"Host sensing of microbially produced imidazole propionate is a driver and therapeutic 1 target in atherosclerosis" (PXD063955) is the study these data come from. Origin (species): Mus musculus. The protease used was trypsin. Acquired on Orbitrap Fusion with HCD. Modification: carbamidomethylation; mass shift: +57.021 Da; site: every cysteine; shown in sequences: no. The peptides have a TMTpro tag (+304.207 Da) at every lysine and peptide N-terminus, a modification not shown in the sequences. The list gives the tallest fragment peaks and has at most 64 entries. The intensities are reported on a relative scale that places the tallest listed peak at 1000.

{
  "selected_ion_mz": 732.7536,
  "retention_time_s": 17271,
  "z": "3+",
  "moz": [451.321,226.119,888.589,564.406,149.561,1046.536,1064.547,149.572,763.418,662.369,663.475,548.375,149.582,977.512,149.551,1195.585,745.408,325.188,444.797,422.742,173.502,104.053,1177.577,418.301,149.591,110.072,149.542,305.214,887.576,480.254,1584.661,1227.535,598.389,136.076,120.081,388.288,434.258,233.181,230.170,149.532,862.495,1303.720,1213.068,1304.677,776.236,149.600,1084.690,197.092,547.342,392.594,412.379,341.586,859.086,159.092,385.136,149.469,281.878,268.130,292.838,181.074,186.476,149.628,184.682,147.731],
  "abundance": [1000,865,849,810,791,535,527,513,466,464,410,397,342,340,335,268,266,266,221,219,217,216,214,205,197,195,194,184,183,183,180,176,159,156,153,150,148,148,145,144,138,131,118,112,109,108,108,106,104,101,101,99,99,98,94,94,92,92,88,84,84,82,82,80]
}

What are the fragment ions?
y1 451.32
y2 564.41
y3 663.48
y5 888.59
y5^2 444.80
b1 434.26
b2 547.34
b3 662.37
b4 763.42
b6 977.51
b7 1064.55
b8 1195.59
b4-18 745.41
b7-18 1046.54
b8-18 1177.58
PQ internal 226.12
PQV internal 325.19
immonium M 104.05
cleaved tag 305.21

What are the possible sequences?
ELDTVDSMIPQVIK
Estimated confidence: 0.99
Could also be: n/a

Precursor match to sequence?
The theoretical m/z is 732.7529, which gives an error of +1.0 ppm.

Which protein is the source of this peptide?
Multidrug resistance-associated protein 1 (Abcc1, O35379), residues 1076 to 1089.

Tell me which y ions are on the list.
y1, y2, y3 and y5.

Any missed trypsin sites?
It has none.